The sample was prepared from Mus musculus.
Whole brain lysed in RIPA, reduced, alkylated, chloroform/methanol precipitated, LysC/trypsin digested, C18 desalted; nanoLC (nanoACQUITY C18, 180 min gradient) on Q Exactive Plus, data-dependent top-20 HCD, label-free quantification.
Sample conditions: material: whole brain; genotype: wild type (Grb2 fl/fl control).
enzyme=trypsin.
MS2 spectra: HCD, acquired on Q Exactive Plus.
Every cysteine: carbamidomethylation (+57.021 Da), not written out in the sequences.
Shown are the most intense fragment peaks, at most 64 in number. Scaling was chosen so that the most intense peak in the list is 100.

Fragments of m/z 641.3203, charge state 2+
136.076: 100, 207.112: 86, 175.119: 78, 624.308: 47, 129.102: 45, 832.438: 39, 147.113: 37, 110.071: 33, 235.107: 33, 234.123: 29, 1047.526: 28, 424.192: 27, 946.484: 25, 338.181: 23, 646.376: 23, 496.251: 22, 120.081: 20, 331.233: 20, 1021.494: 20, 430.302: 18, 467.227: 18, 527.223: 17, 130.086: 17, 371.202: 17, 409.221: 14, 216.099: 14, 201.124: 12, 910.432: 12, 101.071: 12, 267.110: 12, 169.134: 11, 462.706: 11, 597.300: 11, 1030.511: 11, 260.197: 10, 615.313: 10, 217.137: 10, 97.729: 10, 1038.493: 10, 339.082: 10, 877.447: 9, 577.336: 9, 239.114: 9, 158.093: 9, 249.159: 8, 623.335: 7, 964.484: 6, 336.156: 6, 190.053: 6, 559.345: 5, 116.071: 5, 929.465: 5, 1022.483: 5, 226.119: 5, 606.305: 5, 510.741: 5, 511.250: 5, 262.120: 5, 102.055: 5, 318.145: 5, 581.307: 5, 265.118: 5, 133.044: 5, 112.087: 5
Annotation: [(147.113, "y1 +K"), (260.197, "y2 +I"), (331.233, "y3 +A"), (430.302, "y4 +V"), (559.345, "y5 +E"), (646.376, "y6 +S"), (832.438, "y8 +GE"), (946.484, "y9 +N"), (1047.526, "y10 +T"), (235.107, "b2 +AY"), (336.156, "b3 +T"), (129.102, "y1-H2O"), (130.086, "y1-NH3"), (929.465, "y9-NH3"), (1030.511, "y10-NH3"), (318.145, "b3-H2O"), (207.112, "a2"), (216.099, "internal-TN"), (265.118, "internal-YT"), (102.055, "immonium E"), (136.076, "immonium Y")]
Proposed peptides:
  AYTNGESEVAIK	0.99
Calculated monoisotopic mass: 1280.6248 Da
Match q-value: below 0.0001
Protein: Sodium/potassium/calcium exchanger 3 (Slc24a3, Q99PD7)
Organism: Mus musculus